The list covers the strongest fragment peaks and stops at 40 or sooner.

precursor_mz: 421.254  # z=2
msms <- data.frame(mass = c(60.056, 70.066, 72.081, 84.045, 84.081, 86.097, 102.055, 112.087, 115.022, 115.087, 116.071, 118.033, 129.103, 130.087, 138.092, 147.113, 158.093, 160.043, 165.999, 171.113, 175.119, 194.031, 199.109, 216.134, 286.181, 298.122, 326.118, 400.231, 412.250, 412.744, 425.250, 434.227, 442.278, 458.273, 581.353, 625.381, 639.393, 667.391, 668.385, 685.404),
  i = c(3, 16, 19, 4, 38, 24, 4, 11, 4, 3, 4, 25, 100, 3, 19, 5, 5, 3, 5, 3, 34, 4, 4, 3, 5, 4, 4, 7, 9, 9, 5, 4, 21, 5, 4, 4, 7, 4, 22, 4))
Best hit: no peptide assigned
Neutral mass: 840.493 Da

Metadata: Recorded for this sample: method: data-dependent acquisition. Digest: trypsin. The data were collected using HCD fragmentation.